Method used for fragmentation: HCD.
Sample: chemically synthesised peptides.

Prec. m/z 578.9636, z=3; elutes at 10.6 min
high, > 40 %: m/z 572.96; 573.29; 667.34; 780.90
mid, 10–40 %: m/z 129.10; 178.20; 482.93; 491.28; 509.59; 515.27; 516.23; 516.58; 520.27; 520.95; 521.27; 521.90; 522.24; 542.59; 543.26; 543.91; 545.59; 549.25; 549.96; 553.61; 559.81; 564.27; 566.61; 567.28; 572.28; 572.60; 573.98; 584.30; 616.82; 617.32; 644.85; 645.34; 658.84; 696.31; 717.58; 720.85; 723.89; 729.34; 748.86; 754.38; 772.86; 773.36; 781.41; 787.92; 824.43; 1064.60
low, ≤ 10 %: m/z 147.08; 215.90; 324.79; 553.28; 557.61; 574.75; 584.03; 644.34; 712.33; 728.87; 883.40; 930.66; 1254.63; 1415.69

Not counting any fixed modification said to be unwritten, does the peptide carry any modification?
No modification to report.

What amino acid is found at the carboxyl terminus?
Arginine, symbol R.

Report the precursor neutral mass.
(m/z − 1.00728) × 3 = 1733.869 Da.

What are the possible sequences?
SSNLTNHQRIHSGQR
Confidence: 0.99

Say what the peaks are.
147.08 [a2], 482.93 [y12³⁺], 491.28 [y8²⁺], 520.95 [y13³⁺], 549.96 [y14³⁺], 559.81 [y9²⁺], 567.28 [b10-H2O²⁺], 572.96 [parent-H2O³⁺], 573.29 [parent-NH3³⁺], 584.30 [y5], 616.82 [y10²⁺], 658.84 [y11-NH3²⁺], 667.34 [y11²⁺], 723.89 [y12²⁺], 780.90 [y13²⁺], 824.43 [y14²⁺], 1415.69 [b13-NH3]